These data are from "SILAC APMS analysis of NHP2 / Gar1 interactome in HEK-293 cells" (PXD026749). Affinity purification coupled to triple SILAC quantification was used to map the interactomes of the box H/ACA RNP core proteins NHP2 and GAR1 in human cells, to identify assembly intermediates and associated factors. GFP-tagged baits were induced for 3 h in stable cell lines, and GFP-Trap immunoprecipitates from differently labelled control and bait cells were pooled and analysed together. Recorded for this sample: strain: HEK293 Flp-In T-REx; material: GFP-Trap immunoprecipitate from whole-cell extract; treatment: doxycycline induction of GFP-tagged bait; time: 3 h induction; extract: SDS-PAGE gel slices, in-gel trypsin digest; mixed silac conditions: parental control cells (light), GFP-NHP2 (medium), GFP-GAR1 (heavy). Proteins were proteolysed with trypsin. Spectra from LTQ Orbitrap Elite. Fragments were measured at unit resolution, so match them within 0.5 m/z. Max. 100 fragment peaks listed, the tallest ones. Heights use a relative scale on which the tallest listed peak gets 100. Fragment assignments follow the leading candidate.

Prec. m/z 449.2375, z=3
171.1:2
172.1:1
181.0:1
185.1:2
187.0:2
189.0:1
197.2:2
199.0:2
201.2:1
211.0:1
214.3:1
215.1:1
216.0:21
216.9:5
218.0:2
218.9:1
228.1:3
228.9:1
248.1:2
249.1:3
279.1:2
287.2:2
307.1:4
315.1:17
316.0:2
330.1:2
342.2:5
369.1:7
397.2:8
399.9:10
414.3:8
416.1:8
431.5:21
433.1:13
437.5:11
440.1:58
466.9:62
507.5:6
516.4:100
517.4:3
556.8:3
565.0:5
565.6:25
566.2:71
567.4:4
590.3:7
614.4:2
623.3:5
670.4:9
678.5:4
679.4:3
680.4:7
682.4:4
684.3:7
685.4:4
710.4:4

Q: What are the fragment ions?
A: b2 at 216.0; b3 at 315.1; b4 at 414.3; y7^2 at 416.1; y8^2 at 466.9; y9^2 at 516.4; y10^2 at 566.2; y6 at 684.3; y6 13C at 685.4

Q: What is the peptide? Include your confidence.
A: TNVVTM(+15.99)PTAHPR(+6.02) 98%